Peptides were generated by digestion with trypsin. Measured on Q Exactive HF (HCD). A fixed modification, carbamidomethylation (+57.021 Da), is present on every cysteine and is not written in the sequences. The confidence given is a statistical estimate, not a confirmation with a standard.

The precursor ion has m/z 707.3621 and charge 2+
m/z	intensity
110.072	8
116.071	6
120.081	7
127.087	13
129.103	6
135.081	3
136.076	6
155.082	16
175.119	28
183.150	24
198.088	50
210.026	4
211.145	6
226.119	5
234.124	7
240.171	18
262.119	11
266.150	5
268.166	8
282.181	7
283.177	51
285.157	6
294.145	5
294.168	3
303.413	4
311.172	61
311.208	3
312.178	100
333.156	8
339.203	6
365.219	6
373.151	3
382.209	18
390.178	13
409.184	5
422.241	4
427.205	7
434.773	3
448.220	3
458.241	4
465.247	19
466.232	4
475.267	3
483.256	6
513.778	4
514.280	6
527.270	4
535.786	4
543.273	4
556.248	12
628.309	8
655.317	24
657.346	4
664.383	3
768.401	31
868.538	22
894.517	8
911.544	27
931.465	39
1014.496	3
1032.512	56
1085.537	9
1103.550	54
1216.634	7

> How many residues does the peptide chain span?
Its length is 12 residues.

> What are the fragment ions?
175.119 (y1 +R) | 312.178 (y2 +H) | 427.205 (y3 +D) | 556.248 (y4 +E) | 655.317 (y5 +V) | 768.401 (y6 +L) | 931.465 (y7 +Y) | 466.232 (y7^2) | 1032.512 (y8 +T) | 1103.550 (y9 +A) | 1216.634 (y10 +I) | 657.346 (y11^2 +P) | 198.088 (b2 +(+43.01)-GP) | 311.172 (b3 +I) | 382.209 (b4 +A) | 483.256 (b5 +T) | 294.168 (y2-H2O) | 1014.496 (y8-H2O) | 1085.537 (y9-H2O) | 543.273 (y9-H2O^2) | 465.247 (b5-H2O) | 628.309 (b6-H2O) | 283.177 (a3) | 183.150 (int(PI-CO)) | 211.145 (int(PI)) | 282.181 (int(PIA)) | 110.072 (imm. H) | 136.076 (imm. Y)

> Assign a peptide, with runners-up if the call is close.
(+43.01)-GPIATYLVEDHR
Confidence in the match: fairly confident

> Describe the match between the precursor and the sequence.
The calculated m/z equals 707.3597; accordingly, the error equals +3.4 ppm.

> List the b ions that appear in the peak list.
b2, b3, b4 and b5.

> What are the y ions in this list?
y1, y2, y3, y4, y5, y6, y7, y8, y9, y10 and y11.

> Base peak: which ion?
The ion at m/z 312.178 is y2, corresponding to the last 2 residues (HR), charge 1+.